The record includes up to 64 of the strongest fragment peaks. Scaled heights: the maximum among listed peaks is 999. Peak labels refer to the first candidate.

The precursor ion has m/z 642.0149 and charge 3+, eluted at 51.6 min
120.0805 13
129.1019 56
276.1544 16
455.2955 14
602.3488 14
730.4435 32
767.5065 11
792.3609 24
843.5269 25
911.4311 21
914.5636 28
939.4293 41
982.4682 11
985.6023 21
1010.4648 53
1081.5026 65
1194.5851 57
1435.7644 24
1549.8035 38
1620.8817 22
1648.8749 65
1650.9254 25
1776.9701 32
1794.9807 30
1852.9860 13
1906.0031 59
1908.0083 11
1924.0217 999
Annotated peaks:
ion	m/z
imm. F	120.0805
y2	276.1544
int. KINV	455.2955
y5	602.3488
y6	730.4435
b8	792.3609
y7	843.5269
a9	911.4311
y8	914.5636
b9	939.4293
a10	982.4682
y9	985.6023
b10	1010.4648
b11	1081.5026
b12	1194.5851
b14	1435.7644
b15	1549.8035
a16	1620.8817
b16	1648.8749
y15	1650.9254
b17	1776.9701
y17	1852.9860
prec	1924.0217
Proposed peptide: ASDGRFASFAAIKINVKE
Probability correct: 99%
Monoisotopic mass: 1923.0214 Da | Matched intensity: 91% | Bonds covered: 12 of 17 | From protein: FAT atypical cadherin 1 (FAT1, A0A3Q1M5W5) | Residues: 1954-1971 | Species: Bos taurus

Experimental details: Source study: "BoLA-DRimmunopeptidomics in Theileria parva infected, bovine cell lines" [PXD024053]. organism=Bos taurus. The peptides were measured without protease digestion.